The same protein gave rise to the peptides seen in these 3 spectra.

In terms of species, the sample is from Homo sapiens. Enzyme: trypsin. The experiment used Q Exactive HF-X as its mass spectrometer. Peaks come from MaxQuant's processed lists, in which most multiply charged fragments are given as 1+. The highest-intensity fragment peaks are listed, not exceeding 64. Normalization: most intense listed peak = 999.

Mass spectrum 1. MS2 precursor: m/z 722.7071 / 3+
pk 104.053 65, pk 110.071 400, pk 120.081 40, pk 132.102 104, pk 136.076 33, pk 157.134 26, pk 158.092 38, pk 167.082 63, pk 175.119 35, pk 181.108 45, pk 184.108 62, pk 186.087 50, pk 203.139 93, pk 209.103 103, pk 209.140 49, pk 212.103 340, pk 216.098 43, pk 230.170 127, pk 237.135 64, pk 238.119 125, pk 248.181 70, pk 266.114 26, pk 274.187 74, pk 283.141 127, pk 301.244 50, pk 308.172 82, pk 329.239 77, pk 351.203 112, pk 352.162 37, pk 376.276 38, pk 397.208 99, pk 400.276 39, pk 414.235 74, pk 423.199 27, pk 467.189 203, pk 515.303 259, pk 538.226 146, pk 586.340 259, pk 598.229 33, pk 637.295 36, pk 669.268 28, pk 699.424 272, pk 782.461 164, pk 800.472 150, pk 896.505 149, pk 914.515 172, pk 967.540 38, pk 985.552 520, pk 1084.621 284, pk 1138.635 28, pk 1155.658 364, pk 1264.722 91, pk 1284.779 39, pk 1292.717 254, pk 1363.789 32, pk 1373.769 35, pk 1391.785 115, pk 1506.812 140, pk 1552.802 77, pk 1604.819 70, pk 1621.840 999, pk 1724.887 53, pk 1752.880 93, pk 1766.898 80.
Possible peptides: {"[TMT6plex]-VADALTNAVAHVDDMPNAL": "very high"}
What each peak is:
104.053 immonium M
110.071 immonium H
132.102 y1
158.092 int NA-CO
181.108 int AH-CO
184.108 int PN-CO
186.087 int NA
203.139 y2
209.103 int AH
209.140 int HV-CO
212.103 int PN
216.098 int TN
230.170 whole tag
237.135 int HV
283.141 int PNA
301.244 a1
308.172 int VAH
329.239 b1
352.162 int HVD
397.208 y4-NH3
400.276 b2
414.235 y4
423.199 int AHVD
467.189 int HVDD
515.303 b3
586.340 b4
699.424 b5
782.461 b6-H2O
800.472 b6
896.505 b7-H2O
914.515 b7
967.540 b8-H2O
985.552 b8
1084.621 b9
1138.635 b10-NH3
1155.658 b10
1264.722 a11
1292.717 b11
1363.789 a12
1373.769 b12-H2O
1391.785 b12
1506.812 b13
1604.819 b14-NH3
1621.840 b14
1724.887 a15
1752.880 b15

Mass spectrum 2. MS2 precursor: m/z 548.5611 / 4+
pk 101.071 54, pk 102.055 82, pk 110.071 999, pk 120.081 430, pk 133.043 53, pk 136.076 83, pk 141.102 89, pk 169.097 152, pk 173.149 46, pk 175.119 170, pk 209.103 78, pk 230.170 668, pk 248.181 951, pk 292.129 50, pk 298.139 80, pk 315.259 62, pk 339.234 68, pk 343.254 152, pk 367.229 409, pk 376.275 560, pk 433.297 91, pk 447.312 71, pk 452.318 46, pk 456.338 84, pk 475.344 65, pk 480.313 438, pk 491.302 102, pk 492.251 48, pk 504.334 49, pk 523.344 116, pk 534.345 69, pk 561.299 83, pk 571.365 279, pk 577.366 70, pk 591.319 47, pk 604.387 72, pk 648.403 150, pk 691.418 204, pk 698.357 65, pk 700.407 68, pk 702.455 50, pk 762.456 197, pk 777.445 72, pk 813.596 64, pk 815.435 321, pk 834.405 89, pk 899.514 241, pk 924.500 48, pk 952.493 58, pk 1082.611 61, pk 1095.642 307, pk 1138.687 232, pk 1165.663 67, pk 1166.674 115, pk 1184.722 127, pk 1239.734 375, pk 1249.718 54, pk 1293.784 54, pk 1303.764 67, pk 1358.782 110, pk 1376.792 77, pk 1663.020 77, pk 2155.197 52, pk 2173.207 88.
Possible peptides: {"[TMT6plex]-HLPAEFTPAVHASLDK[TMT6plex]": "very high"}
What each peak is:
102.055 immonium E
110.071 immonium H
120.081 immonium F
141.102 int PA-CO
169.097 int PA
209.103 int HA
230.170 whole tag
298.139 int PAE
339.234 a1
367.229 b1
376.275 y1
452.318 a2
480.313 b2
491.302 y2
577.366 b3
604.387 y3
648.403 b4
691.418 y4
762.456 y5
777.445 b5
899.514 y6
1166.674 y9
1249.718 y10-H2O

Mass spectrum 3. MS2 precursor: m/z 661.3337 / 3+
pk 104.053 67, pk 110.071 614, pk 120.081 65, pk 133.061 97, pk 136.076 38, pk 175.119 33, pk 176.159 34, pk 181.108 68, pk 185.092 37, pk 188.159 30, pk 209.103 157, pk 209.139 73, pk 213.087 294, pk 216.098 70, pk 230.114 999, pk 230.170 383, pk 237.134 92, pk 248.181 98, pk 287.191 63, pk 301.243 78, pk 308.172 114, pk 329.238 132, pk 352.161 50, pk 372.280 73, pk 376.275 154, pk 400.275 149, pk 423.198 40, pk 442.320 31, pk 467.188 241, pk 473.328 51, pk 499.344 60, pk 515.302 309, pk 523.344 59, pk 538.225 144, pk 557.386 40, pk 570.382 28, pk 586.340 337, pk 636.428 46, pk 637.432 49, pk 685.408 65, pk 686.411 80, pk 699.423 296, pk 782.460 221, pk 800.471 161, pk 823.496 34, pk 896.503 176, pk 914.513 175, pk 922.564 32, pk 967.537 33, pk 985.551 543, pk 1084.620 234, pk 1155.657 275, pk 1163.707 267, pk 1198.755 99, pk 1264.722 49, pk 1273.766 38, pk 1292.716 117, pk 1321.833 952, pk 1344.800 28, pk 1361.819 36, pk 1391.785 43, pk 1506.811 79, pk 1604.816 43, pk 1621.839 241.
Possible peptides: {"[TMT6plex]-VADALTNAVAHVDDMPN": "very high"}
What each peak is:
104.053 immonium M
110.071 immonium H
133.061 y1
181.108 int AH-CO
209.103 int AH
209.139 int HV-CO
213.087 y2-NH3
216.098 int TN
230.114 y2
230.170 whole tag
237.134 int HV
301.243 a1
308.172 int VAH
329.238 b1
352.161 int HVD
372.280 a2
400.275 b2
423.198 int AHVD
467.188 int HVDD
515.302 b3
586.340 b4
699.423 b5
782.460 b6-H2O
800.471 b6
896.503 b7-H2O
914.513 b7
967.537 b8-H2O
985.551 b8
1084.620 b9
1155.657 b10
1264.722 a11
1292.716 b11
1391.785 b12
1506.811 b13
1604.816 b14-NH3
1621.839 b14

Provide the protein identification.
Hemoglobin subunit alpha (HBA1, P69905).

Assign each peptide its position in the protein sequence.
VADALTNAVAHVDDMPN (63-79), VADALTNAVAHVDDMPNAL (63-81), HLPAEFTPAVHASLDK (113-128).

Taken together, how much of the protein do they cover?
Of 142 residues, they cover 35 (25%).